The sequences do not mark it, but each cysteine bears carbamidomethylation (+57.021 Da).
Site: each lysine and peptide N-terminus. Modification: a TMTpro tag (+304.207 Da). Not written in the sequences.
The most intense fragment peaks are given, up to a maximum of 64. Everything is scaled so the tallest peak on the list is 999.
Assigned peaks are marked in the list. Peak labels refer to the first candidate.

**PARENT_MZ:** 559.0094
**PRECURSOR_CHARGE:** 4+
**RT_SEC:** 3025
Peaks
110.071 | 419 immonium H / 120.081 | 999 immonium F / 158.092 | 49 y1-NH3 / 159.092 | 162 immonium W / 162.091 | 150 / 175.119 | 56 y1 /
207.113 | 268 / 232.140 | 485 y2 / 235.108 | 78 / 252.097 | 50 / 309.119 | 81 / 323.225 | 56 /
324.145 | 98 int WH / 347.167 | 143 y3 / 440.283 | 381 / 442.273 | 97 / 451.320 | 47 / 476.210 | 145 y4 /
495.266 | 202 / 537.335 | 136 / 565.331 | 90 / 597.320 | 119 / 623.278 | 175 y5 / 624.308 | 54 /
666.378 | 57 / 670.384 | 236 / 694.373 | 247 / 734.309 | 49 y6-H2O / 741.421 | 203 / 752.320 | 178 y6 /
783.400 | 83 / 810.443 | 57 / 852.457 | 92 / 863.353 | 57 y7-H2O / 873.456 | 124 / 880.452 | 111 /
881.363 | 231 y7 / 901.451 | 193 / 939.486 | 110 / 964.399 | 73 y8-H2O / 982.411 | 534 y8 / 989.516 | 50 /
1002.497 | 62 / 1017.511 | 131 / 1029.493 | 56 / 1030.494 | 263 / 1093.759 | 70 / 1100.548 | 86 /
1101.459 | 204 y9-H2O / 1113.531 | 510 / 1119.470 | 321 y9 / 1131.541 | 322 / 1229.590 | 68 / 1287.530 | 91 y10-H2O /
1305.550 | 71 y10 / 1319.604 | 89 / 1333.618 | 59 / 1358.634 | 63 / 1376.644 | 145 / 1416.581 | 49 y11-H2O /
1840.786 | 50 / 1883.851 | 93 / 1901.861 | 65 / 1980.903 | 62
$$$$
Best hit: FSPYEWHTEEFEDGR (confident)
Elemental formula: C96[13C]7H138N22[15N]2O32
Precursor error: +0.0 ppm
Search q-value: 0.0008
Taxon: Rattus norvegicus
Observed mass: 2232.008 Da
Residues the ladder does not order: F1-E5

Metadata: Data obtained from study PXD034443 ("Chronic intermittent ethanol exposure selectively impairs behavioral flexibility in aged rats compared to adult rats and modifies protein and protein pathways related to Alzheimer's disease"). Organism of origin: Rattus norvegicus. Conditions of this sample: material: hippocampus; time: young adult (8 weeks old at start); tmt mix: ethanol gavage and water gavage rats; fraction: 19. The protein sample was treated with trypsin for digestion. The instrument used was Q Exactive HF.